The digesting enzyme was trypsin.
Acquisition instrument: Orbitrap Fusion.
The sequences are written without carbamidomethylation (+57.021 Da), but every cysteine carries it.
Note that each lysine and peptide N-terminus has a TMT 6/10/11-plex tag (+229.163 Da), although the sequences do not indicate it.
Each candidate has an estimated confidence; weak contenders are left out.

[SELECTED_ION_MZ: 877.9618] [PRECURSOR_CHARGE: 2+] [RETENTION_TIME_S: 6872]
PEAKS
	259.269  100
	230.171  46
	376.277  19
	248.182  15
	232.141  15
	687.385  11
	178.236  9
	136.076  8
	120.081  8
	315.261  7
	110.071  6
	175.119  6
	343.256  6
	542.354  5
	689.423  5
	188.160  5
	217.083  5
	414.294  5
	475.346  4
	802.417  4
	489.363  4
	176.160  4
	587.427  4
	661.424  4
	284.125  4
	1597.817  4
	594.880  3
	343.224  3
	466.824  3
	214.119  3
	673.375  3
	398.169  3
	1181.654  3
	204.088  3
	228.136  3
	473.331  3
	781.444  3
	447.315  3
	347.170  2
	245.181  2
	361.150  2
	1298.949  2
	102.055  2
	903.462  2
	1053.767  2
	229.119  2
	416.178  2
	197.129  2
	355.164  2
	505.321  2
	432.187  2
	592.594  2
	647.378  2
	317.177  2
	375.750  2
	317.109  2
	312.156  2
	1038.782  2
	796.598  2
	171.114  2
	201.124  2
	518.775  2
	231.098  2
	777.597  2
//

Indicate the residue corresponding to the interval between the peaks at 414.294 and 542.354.
A gap of 128.060 fits glutamine (Q), residue mass 128.059.

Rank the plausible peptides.
1) IAQFYTDLNIDGR (very likely)

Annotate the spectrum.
{"immonium F": 120.081, "immonium Y": 136.076, "y1": 175.119, "intact tag": 230.171, "y2": 232.141, "a1": 315.261, "b1": 343.256, "y3": 347.170, "b2": 414.294, "b3": 542.354, "a4": 661.424, "y6": 687.385, "b4": 689.423, "y7": 802.417, "y8": 903.462, "b8": 1181.654}

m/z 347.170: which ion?
The peak at m/z 347.170 is assigned to y3, which represents the last 3 residues (DGR), charge 1+.